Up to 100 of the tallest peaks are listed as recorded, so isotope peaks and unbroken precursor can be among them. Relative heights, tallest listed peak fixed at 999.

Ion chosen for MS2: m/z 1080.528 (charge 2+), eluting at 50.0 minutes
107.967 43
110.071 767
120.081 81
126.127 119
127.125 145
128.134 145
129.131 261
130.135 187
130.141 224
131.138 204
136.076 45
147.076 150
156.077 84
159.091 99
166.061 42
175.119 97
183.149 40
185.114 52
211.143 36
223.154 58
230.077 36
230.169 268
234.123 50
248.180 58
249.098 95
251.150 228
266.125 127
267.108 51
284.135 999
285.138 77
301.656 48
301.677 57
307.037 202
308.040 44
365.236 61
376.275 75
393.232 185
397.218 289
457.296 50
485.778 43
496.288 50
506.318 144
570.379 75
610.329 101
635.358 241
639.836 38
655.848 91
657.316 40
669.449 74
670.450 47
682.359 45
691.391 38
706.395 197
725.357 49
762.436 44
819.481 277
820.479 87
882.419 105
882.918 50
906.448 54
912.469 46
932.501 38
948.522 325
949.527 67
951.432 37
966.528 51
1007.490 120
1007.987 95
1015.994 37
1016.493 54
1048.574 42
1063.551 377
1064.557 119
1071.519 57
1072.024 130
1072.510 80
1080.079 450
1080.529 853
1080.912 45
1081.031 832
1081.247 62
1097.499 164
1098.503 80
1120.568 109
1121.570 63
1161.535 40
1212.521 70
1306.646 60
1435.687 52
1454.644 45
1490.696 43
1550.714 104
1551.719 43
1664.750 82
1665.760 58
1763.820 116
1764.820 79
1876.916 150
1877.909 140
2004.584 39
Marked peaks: y1 (147.076); y2 (284.135); y3 (397.218); y4 (496.288); y5 (610.329); y6 (725.357); y9 (1097.499); y10 (1212.521); y12 (1454.644); b1 (393.232); b2 (506.318); b3 (635.358); b4 (706.395); b5 (819.481); b6 (948.522); b7 (1063.551); b8 (1120.568); b9 (1306.646); b10 (1435.687); b11 (1550.714); b12 (1664.750); b13 (1763.820); b14 (1876.916); b15²⁺ (1007.490); y2-H2O (266.125); y2-NH3 (267.108); a1 (365.236); precursor-H2O²⁺ (1071.519); precursor²⁺ (1080.529); LH-CO internal (223.154); DN internal (230.077); LH internal (251.150); imm. H (110.071); imm. Y (136.076); imm. W (159.091); intact tag (230.169); reporter (126.127); reporter (127.125); reporter (128.134); reporter (129.131); reporter (130.135); reporter (130.141); reporter (131.138); y2 iso1 (285.138); b5 iso1 (820.479); b6 iso1 (949.527); b15²⁺ iso1 (1007.987); b7 iso1 (1064.557); precursor-H2O²⁺ iso1 (1072.024); precursor²⁺ iso1 (1081.031); y9 iso1 (1098.503); b8 iso1 (1121.570); b11 iso1 (1551.719); b12 iso1 (1665.760); b13 iso1 (1764.820); b14 iso1 (1877.909)
Assignment: [TMT6plex]-YLEALEN[Deamidated]GWEDNVLHQ
Est. probability: 99%
Modified residues: a TMT 6/10/11-plex tag on the N-terminus and deamidation on N7
Elemental formula: C94[13C]4H143N22[15N]O32
Calculated mass: 2159.0374 Da
Explained intensity: 78%
Backbone bonds with an ion: 15 of 15
Protein: ABC transporter substrate-binding protein (E8L03_02155, A0ABX6NB33)
Protein positions: 438-453
Taxon: Oceanidesulfovibrio marinus
Precursor neutral mass: 2159.041 Da

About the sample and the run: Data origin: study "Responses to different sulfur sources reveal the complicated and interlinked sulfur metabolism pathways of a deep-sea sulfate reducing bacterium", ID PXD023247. The sample was taken from Oceanidesulfovibrio marinus. Sample conditions: run type: fraction series; strain: CS1; material: cells. enzyme=trypsin. Instrument: Q Exactive Plus (fragmentation by HCD).